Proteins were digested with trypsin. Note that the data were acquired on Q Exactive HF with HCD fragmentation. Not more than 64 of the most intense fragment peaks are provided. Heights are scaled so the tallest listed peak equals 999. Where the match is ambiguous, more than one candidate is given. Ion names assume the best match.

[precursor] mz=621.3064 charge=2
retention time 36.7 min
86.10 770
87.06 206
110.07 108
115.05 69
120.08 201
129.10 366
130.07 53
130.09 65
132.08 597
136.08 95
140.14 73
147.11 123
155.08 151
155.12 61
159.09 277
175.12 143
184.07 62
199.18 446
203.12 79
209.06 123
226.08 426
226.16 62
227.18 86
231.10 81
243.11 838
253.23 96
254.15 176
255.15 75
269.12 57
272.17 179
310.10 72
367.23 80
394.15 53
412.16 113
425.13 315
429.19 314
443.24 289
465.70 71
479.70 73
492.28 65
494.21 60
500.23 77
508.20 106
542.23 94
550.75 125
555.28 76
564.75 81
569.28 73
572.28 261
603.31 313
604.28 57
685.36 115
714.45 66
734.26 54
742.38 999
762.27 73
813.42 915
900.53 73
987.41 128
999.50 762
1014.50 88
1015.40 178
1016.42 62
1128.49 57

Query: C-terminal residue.
Arginine, i.e. R.

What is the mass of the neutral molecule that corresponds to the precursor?
Applying (m/z − 1.00728) × 2 yields 1240.598 Da.

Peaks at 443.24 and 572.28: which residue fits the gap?
Spacing 129.04 -> glutamate (E), residue mass 129.04.

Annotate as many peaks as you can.
y1	175.12
y2	272.17
y4	443.24
y5	572.28
y6	685.36
y7	742.38
y8	813.42
y9	999.50
b2	243.11
b3	429.19
b4	500.23
y2-NH3	255.15
y10-H2O²⁺	555.28
b2-NH3	226.08
b3-NH3	412.16
a1	87.06
internal GNP	269.12
immonium L/I	86.10
immonium W	159.09

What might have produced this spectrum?
#1 NQWAGLEGNPR - 0.99

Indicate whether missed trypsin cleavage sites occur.
There are none.

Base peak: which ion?
That peak, m/z 742.38, is y7: the last 7 residues (GLEGNPR), charge 1+.

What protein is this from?
Type IX secretion system membrane protein, PorP/SprF family (SAMN05192540_0267, A0A1H4JDJ9, Maribacter dokdonensis), residues 55 to 65 (not unique: other genes encoding it, 1).